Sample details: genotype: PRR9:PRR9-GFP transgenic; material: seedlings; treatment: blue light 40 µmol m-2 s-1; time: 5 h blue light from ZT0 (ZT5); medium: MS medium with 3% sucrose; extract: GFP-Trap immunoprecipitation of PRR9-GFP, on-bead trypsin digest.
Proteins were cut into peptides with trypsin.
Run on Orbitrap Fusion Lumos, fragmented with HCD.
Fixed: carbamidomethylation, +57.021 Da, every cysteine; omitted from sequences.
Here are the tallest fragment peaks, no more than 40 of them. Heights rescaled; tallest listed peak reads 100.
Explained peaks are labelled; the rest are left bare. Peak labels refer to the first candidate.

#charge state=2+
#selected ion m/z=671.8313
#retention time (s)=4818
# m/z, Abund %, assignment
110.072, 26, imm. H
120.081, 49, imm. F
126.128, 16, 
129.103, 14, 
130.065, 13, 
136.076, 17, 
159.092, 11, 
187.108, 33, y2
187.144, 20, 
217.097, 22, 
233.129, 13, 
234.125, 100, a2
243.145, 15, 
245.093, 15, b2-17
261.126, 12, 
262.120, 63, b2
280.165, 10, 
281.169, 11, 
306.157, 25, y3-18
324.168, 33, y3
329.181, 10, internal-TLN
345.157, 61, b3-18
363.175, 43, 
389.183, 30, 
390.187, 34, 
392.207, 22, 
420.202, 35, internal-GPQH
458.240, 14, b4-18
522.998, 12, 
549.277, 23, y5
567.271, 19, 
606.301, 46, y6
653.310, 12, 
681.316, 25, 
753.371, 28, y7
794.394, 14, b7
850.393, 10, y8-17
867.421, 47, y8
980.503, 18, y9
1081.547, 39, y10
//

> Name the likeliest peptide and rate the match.
NFTLNFGPQHPA [99%]

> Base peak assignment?
m/z: 234.125 | Ion: a2 | Description: the first 2 residues (NF), charge 1+, minus CO